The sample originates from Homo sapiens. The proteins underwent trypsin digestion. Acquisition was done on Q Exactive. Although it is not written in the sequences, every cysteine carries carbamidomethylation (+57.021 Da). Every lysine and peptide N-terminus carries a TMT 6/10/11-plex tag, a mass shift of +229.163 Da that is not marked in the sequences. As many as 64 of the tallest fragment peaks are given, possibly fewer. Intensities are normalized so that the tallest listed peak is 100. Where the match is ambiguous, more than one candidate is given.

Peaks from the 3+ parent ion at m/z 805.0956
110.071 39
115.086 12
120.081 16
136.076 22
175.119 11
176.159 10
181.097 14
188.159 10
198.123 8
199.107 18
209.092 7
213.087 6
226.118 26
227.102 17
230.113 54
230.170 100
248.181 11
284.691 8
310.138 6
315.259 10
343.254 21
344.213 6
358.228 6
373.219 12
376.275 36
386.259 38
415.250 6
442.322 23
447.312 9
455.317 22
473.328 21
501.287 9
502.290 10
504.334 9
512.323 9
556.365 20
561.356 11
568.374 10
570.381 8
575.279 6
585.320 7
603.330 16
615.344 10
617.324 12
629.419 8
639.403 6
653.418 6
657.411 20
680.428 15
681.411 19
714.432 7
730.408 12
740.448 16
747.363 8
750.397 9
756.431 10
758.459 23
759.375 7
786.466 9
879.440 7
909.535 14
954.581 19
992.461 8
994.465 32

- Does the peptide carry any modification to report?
  Yes, the peptide carries phosphorylation on T7.

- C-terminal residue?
  Asparagine, i.e. N.

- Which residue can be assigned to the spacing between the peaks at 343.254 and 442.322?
  The spacing of 99.068 matches valine (V), whose residue mass is 99.068.

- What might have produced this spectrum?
  LVNTTIT[Phospho]PEPEPKPQPN
Conf.: confident

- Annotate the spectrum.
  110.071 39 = n/a
115.086 12 = n/a
120.081 16 = n/a
136.076 22 = n/a
175.119 11 = n/a
176.159 10 = n/a
181.097 14 = n/a
188.159 10 = n/a
198.123 8 = n/a
199.107 18 = n/a
209.092 7 = n/a
213.087 6 = y2-NH3
226.118 26 = n/a
227.102 17 = n/a
230.113 54 = y2
230.170 100 = whole tag
248.181 11 = n/a
284.691 8 = n/a
310.138 6 = n/a
315.259 10 = a1
343.254 21 = b1
344.213 6 = n/a
358.228 6 = n/a
373.219 12 = n/a
376.275 36 = n/a
386.259 38 = n/a
415.250 6 = n/a
442.322 23 = b2
447.312 9 = n/a
455.317 22 = n/a
473.328 21 = n/a
501.287 9 = n/a
502.290 10 = n/a
504.334 9 = n/a
512.323 9 = n/a
556.365 20 = b3
561.356 11 = n/a
568.374 10 = n/a
570.381 8 = n/a
575.279 6 = n/a
585.320 7 = n/a
603.330 16 = n/a
615.344 10 = n/a
617.324 12 = n/a
629.419 8 = a4
639.403 6 = b4-H2O
653.418 6 = n/a
657.411 20 = b4
680.428 15 = int(PKPQ)
681.411 19 = int(PEPK)
714.432 7 = n/a
730.408 12 = n/a
740.448 16 = b5-H2O
747.363 8 = n/a
750.397 9 = n/a
756.431 10 = n/a
758.459 23 = b5
759.375 7 = n/a
786.466 9 = n/a
879.440 7 = n/a
909.535 14 = y6
954.581 19 = b7-H3PO4
992.461 8 = n/a
994.465 32 = n/a

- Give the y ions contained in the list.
  y2 and y6.